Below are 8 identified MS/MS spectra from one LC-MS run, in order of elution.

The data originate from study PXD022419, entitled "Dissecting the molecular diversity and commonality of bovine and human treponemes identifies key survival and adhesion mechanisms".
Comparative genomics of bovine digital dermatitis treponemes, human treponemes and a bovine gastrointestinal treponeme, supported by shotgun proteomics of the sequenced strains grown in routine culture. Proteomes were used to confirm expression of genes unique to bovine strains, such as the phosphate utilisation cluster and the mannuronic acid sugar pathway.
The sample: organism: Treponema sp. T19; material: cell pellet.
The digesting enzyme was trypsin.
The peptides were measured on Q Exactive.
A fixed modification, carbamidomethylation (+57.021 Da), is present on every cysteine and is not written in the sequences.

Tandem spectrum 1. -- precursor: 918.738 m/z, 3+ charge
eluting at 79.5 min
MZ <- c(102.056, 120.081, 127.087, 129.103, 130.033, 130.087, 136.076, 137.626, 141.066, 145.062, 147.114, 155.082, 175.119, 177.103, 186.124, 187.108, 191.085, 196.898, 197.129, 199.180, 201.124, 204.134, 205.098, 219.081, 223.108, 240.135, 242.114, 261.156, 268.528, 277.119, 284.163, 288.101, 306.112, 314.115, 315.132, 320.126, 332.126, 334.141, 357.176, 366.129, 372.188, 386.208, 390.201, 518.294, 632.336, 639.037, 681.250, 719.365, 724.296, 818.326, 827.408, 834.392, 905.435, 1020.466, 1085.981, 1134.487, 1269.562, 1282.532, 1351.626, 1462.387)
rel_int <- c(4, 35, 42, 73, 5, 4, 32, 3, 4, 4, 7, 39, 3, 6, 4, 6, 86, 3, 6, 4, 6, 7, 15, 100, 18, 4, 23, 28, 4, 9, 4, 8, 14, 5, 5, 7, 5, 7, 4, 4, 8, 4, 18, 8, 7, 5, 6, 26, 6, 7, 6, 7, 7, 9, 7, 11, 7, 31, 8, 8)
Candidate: M[Oxidation]ASYDGFELENAKFDDADSNKEGGK [confident, 99%]
PTMs: oxidation on M1 | Protein match: Flagellar filament outer layer protein FlaA (HMPREF9195_00014, A0AA87NNU0) | Residues the ladder does not order: M1-A2, Y4-D5, G6-K13, F14-D15
Assigned peaks:
mz,ion
102.056,imm(E)
120.081,imm(F)
129.103,y(1)-18
130.087,y(1)-17
136.076,imm(Y)
147.114,y(1)
155.082,b(2)-64
177.103,int(GF-28)
186.124,y(2)-18
187.108,y(2)-17
191.085,a(2)
204.134,y(2)
205.098,int(GF)
219.081,b(2)
242.114,b(3)-64
261.156,y(3)
277.119,int(FE)
288.101,b(3)-18
306.112,b(3)
315.132,int(ENA)
320.126,int(DGF)
334.141,int(GFE)
357.176,int(LEN)
366.129,int(SYD)
372.188,y(4)-18
390.201,y(4)
518.294,y(5)
632.336,y(6)
719.365,y(7)
724.296,b(7)-64
834.392,y(8)
905.435,y(9)
1020.466,y(10)
1085.981,y(20)(2+)
1134.487,y(21)-18(2+)
1282.532,y(12)

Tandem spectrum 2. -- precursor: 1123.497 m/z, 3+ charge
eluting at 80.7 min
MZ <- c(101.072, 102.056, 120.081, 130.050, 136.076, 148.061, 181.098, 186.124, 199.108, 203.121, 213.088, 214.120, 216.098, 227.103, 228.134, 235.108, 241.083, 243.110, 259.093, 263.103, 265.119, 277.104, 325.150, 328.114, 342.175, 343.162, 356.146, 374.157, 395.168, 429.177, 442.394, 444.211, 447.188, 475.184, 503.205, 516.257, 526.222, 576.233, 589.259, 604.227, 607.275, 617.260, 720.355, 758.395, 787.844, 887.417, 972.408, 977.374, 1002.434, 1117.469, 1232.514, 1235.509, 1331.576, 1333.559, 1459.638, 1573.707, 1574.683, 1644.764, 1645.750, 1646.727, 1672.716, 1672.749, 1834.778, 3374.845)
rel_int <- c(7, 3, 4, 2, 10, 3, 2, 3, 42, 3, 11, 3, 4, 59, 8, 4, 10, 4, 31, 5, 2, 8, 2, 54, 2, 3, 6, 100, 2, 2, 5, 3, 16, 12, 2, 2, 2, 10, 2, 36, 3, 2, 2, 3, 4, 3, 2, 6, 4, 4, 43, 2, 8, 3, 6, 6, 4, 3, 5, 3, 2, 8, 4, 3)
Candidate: MVERLEEDDDVQNVYTNLDIPDDFEPEE [confident, 99%]
PTMs: none | Protein match: Probable transcriptional regulatory protein HMPREF9195_01313 (HMPREF9195_01313, A0AA87TEU5) | Residues the ladder does not order: M1-R4, L5-E6, Y15-I20, P21-F24
Assigned peaks:
mz,ion
101.072,imm(Q)
102.056,imm(E)
120.081,imm(F)
130.050,y(1)-18
136.076,imm(Y)
148.061,y(1)
186.124,int(NV-28)
199.108,int(EP-28)
203.121,a(2)
213.088,int(PD)
214.120,int(NV)
216.098,int(TN)
227.103,int(EP)
228.134,int(VQ)
235.108,int(DF-28)
243.110,int(QN)
259.093,y(2)-18
263.103,int(DF)
265.119,int(YT)
277.104,y(2)
328.114,int(PDD)
342.175,int(VQN)
343.162,int(DVQ)
356.146,y(3)-18
374.157,y(3)
444.211,b(7)(2+)
475.184,int(PDDF)
503.205,y(4)
516.257,b(4)
604.227,int(PDDFE)
758.395,b(6)
887.417,b(7)
977.374,y(8)
1117.469,b(9)
1232.514,b(10)
1331.576,b(11)
1459.638,b(12)
1573.707,b(13)
1644.764,a(14)
1672.749,b(14)

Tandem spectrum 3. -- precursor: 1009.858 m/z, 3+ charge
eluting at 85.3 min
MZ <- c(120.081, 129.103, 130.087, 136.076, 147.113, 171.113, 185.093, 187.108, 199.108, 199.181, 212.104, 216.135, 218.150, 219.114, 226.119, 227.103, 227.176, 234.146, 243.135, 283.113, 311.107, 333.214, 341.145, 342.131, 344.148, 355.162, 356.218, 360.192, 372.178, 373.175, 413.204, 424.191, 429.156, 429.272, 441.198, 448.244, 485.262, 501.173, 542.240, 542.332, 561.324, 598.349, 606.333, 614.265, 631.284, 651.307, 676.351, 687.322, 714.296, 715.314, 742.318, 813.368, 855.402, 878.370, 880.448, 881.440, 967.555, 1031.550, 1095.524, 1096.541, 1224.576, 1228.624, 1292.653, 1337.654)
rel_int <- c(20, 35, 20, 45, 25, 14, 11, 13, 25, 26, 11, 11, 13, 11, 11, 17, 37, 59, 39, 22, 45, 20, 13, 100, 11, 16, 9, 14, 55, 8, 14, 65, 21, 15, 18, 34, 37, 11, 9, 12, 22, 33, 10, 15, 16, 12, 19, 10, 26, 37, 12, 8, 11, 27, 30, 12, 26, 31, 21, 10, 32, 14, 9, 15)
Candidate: LIIEEIPDGACLQLGIGGM[Oxidation]PNTLGAM[Oxidation]IAK [probable, 90%]
PTMs: oxidation on M19 and oxidation on M26 | Protein match: Butyryl-CoA:acetate CoA-transferase (HMPREF9195_00256, A0AA87TFH0) | Residues the ladder does not order: I3-E5, I6-I16, G17-M19, P20-L23, G24-I27
Assigned peaks:
mz,ion
129.103,y(1)-18
130.087,y(1)-17
147.113,y(1)
199.181,a(2)
218.150,y(2)
227.176,b(2)
542.332,y(6)-64
598.349,b(5)
606.333,y(6)
967.555,y(10)-64
1031.550,y(10)
1292.653,y(13)
Likely co-fragmented peptide: M[Oxidation]YLAGYYPTSSPEDVLENTGFDLDVSK/3 at m/z 1009.80, with y(2) 234.146, b(2) 311.107, y(3) 333.214, b(3) 424.191, y(4) 448.244, y(5) 561.324, y(6) 676.351, b(6) 715.314, y(8) 880.448, y(11) 1224.576

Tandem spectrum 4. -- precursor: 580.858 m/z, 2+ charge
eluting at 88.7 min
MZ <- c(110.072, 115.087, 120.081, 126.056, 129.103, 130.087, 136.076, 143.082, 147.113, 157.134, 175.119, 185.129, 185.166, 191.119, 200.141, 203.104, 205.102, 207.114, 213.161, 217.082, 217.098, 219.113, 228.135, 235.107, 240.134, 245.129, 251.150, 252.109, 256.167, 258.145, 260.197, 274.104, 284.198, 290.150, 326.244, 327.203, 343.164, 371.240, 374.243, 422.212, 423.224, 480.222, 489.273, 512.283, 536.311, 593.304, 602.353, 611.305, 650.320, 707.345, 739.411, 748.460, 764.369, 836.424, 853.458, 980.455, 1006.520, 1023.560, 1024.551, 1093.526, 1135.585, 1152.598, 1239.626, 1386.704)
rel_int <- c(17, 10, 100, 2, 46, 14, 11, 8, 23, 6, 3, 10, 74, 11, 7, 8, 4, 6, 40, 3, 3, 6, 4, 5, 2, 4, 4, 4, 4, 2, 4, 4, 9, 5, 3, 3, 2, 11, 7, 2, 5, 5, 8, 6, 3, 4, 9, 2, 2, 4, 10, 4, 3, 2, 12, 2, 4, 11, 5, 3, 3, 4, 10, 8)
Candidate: GKNIVLLFEK [probable, 90%]
PTMs: none | Residues the ladder does not order: G1-I4, V5-L6, F8-E9
Assigned peaks:
mz,ion
120.081,imm(F)
129.103,y(1)-18
130.087,y(1)-17
147.113,y(1)
258.145,y(2)-18
326.244,int(IVL)
327.203,int(NIV)
374.243,int(LLF)
423.224,y(3)
536.311,y(4)
748.460,y(6)

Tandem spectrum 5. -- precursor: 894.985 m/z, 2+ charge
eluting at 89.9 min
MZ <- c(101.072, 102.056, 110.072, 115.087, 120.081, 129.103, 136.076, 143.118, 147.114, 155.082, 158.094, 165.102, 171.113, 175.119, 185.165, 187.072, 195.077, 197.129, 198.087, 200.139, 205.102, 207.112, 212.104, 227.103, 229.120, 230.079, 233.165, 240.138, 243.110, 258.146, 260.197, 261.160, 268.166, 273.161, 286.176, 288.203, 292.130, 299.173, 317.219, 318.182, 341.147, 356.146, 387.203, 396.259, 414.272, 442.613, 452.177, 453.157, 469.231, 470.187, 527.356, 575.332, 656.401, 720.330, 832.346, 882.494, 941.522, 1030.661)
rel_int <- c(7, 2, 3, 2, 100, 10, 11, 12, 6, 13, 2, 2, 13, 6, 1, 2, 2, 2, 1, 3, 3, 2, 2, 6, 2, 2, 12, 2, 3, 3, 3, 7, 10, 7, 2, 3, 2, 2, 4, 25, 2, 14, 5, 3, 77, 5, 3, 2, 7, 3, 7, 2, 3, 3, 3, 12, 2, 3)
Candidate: GIFLSFQNPEEIPGLK [confident, 99%]
PTMs: none | Protein match: FeS assembly ATPase SufC (HMPREF9195_01181, A0AA87TEY9) | Residues the ladder does not order: G1-I2, L4-N8, P9-E10
Assigned peaks:
mz,ion
101.072,imm(Q)
102.056,imm(E)
120.081,imm(F)
129.103,y(1)-18
143.118,a(2)
147.114,y(1)
155.082,int(PG)
171.113,b(2)
212.104,int(NP)
227.103,int(PE)
233.165,int(IF-28)
243.110,int(QN)
260.197,y(2)
261.160,int(IF)
268.166,int(IPG)
317.219,y(3)
318.182,b(3)
341.147,int(NPE)
356.146,int(PEE)
396.259,y(4)-18
414.272,y(4)
469.231,int(PEEI)
470.187,int(NPEE)
527.356,y(5)
656.401,y(6)
882.494,y(8)

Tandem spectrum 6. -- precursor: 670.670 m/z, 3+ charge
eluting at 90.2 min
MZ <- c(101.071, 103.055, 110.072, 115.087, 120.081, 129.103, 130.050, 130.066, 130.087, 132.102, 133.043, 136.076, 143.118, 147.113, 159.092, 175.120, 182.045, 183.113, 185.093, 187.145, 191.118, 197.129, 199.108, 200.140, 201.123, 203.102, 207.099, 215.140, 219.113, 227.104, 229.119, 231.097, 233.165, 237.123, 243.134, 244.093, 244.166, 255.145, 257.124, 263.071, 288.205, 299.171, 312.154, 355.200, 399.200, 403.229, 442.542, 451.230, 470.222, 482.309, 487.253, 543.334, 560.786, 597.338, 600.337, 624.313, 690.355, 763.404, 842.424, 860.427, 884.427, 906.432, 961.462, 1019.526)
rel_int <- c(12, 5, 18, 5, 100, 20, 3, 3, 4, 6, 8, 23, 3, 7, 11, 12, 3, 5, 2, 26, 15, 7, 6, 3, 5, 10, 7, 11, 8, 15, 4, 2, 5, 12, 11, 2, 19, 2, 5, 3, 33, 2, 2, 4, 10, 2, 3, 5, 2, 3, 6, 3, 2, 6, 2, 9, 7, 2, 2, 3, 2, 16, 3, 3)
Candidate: KASIETETMISEWTDLR [confident, 99%]
PTMs: none | Protein match: Tetratricopeptide repeat-like domain-containing protein (HMPREF9195_00139, A0AA87NU22) | Residues the ladder does not order: K1-A2, S3-T8, S11-E12, W13-T14
Assigned peaks:
mz,ion
159.092,imm(W)
175.120,y(1)
183.113,b(2)-17
200.140,b(2)
288.205,y(2)
403.229,y(3)
487.253,y(4)-17
690.355,y(5)
842.424,b(8)-18
860.427,b(8)
906.432,y(7)
1019.526,y(8)

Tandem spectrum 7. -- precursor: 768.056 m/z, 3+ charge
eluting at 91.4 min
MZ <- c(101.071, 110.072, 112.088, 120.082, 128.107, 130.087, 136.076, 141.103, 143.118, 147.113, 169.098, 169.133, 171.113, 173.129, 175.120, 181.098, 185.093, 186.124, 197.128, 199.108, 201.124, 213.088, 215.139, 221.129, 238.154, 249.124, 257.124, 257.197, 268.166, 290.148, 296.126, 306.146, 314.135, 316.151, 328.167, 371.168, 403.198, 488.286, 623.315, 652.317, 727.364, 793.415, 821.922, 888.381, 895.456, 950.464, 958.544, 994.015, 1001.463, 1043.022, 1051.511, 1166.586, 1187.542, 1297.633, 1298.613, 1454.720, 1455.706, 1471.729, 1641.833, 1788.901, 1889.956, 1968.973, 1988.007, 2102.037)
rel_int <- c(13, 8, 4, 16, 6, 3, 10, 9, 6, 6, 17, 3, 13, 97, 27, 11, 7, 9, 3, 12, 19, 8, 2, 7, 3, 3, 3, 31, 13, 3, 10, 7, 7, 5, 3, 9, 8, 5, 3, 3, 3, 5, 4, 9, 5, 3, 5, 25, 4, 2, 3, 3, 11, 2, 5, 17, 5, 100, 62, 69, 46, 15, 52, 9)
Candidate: TVDPTFGLPAVWISEENRDR [probable, 90%]
PTMs: none | Protein match: Flagellar biosynthesis protein FlhA (flhA, A0AA87TEL3) | Residues the ladder does not order: T1-V2, G7-L8, P9-A10, V11-R18
Assigned peaks:
mz,ion
112.088,imm(R-17)
120.082,imm(F)
141.103,int(PA-28)
143.118,int(GL-28)
169.098,int(PA)
171.113,int(GL)
173.129,a(2)
175.120,y(1)
181.098,int(PT-18)
185.093,int(DP-28)
199.108,int(PT)
201.124,b(2)
213.088,int(DP)
221.129,int(TF-28)
249.124,int(TF)
268.166,int(GLP)
290.148,y(2)
296.126,int(DPT-18)
306.146,int(TFG)
314.135,int(DPT)
316.151,b(3)
403.198,int(PTFG)
652.317,y(10)(2+)
727.364,y(12)-18(2+)
888.381,y(7)-17
994.015,y(17)(2+)
1001.463,y(8)-17
1043.022,y(18)-17(2+)
1051.511,y(18)(2+)
1187.542,y(9)-17
1454.720,y(12)-17
1471.729,y(12)
1641.833,y(14)
1788.901,y(15)
1889.956,y(16)
1968.973,y(17)-18
2102.037,y(18)

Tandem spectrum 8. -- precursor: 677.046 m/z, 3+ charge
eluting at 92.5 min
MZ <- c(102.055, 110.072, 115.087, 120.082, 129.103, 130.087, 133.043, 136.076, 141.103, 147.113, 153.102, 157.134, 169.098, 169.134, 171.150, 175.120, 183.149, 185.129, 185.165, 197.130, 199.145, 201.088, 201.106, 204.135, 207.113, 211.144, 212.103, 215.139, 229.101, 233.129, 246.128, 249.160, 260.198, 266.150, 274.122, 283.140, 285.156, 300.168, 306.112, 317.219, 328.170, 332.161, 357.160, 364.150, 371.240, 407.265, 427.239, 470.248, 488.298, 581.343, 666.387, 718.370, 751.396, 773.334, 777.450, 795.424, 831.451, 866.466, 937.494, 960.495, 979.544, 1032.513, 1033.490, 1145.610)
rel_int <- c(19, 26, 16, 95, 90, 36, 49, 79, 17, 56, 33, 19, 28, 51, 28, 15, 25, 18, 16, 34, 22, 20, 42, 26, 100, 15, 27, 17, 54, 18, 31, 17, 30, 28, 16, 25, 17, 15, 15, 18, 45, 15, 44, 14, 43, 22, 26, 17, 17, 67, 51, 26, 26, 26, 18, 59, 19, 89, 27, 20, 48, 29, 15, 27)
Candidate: GKNPALPVCILAEGTTFLK [confident, 99%]
PTMs: only the fixed ones | Protein match: Hexokinase (HMPREF9195_01356, A0AA87TEV2) | Residues the ladder does not order: G1-N3, P4-L6, P7-V8, G14-T16
Assigned peaks:
mz,ion
102.055,imm(E)
120.082,imm(F)
129.103,y(1)-18
130.087,y(1)-17
133.043,imm(C(cam))
147.113,y(1)
169.098,b(2)-17
204.135,y(3)(2+)
260.198,y(2)
283.140,b(3)-17
300.168,b(3)
357.160,int(PVC)
407.265,y(3)
470.248,int(LPVC)
581.343,b(6)
666.387,y(6)
777.450,b(8)
795.424,y(7)
866.466,y(8)
937.494,b(9)
979.544,y(9)